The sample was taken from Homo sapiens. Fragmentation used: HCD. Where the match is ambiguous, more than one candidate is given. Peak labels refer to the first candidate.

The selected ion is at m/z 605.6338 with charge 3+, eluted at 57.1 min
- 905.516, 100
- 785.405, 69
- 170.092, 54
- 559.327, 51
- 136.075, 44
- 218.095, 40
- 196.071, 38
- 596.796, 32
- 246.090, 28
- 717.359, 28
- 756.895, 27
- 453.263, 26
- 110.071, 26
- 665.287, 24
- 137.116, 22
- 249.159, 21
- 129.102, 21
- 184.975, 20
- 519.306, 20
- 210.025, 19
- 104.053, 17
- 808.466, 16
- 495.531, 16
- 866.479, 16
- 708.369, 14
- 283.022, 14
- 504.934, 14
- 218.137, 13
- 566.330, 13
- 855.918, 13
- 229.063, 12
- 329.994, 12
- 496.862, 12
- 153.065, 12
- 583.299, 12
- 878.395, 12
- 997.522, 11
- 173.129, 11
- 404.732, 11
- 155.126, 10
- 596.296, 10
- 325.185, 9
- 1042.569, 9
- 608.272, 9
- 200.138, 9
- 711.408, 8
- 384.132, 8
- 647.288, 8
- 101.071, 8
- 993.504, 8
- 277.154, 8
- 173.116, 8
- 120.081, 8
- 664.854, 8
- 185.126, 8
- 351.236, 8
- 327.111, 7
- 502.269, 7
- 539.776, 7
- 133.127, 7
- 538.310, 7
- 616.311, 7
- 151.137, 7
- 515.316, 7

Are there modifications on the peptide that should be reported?
None.

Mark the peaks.
y6+ at 711.41 | y7+ at 808.47 | y7++ at 404.73 | y8+ at 905.52 | y8++ at 453.26 | y9+ at 1042.57 | y12++ at 664.85 | y13++ at 708.37 | y14++ at 756.90 | y14+++ at 504.93 | y15++ at 785.41 | b2+ at 246.09 | b2-NH3+ at 229.06 | a2+ at 218.10 | internal-PSGQTH at 608.27 | imm. Q at 101.07 | imm. M at 104.05 | imm. H at 110.07

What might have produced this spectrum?
NMGPSGQTHPPPQTLPR (0.99)